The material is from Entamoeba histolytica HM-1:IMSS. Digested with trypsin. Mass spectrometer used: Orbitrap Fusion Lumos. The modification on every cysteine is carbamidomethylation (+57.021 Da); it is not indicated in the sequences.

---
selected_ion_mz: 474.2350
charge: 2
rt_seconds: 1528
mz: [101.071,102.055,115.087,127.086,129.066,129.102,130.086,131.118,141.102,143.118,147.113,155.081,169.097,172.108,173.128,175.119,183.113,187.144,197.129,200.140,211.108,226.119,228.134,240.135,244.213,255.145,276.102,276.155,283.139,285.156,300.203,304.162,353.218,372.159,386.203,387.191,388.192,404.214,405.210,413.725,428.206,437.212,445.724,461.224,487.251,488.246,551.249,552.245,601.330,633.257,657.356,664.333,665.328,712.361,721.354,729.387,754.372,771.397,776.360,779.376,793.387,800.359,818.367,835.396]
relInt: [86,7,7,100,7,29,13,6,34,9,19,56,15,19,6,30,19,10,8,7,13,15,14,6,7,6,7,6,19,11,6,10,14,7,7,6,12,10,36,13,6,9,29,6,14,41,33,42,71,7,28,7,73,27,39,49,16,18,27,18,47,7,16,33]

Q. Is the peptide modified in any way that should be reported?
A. Yes, it has oxidation on M5.

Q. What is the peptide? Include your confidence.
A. {"GPQLM(ox)TER": "99%"}

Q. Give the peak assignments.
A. Q immonium (101.071) | E immonium (102.055) | a2 (127.086) | b2 (155.081) | y1 (175.119) | a3 (255.145) | b3 (283.139) | y2 (304.162) | y6-H2O²⁺ (388.192) | y3 (405.210) | y7-CH4SO²⁺ (413.725) | y7-NH3²⁺ (437.212) | y7²⁺ (445.724) | y4-CH4SO (488.246) | y4 (552.245) | y5-CH4SO (601.330) | y5 (665.328) | y6-CH4SO (729.387) | y6-NH3 (776.360) | y6 (793.387)

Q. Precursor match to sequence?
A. With a calculated m/z of 474.2344, the error comes to +1.3 ppm.

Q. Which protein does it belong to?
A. Uncharacterized protein (EHI_011550, C4M9J1), residues 295 to 302.